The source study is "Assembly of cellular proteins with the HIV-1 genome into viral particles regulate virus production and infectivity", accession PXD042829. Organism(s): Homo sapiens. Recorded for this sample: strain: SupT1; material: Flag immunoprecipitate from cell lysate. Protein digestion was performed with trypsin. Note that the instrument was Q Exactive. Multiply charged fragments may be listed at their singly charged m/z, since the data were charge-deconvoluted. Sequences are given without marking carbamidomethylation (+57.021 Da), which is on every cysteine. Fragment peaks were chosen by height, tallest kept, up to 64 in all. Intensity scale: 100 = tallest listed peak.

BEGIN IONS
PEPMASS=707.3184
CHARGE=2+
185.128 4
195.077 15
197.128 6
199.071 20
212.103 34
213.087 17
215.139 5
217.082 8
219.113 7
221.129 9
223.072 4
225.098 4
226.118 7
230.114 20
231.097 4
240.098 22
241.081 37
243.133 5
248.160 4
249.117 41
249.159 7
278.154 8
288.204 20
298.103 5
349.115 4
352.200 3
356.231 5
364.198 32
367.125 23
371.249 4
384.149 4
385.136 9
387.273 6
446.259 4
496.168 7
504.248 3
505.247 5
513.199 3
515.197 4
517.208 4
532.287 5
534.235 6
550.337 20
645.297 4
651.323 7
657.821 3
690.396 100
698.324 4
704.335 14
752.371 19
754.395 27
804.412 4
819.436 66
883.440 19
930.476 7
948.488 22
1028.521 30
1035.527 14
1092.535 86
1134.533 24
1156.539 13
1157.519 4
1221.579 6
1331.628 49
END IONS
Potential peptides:
#1 QEGSEEGM[+15.9949]YVLR: confident
Chemical formula: C58H92N16O23S
Mass error: -1.4 ppm
Matched intensity: 50%
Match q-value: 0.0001
Order not shown by the fragments: Q1-E2, G3-E5, G7-M8, L11-R12
Identified fragments: 230.114 (a(2)) | 240.098 (b(2)-H2O) | 241.081 (b(2)-NH3) | 288.204 (y(2)) | 298.103 (b(3)-NH3) | 384.149 (b(4)-H2O) | 385.136 (b(4)-NH3) | 387.273 (y(3)) | 513.199 (b(5)-H2O) | 550.337 (y(4)) | 690.396 (y(6)-CH4SO) | 698.324 (p-H2O++) | 754.395 (y(6)) | 819.436 (y(7)-CH4SO) | 883.440 (y(7)) | 948.488 (y(8)-CH4SO) | 1092.535 (y(10)-CH4SO) | 1156.539 (y(10)) | 1221.579 (y(11)-CH4SO)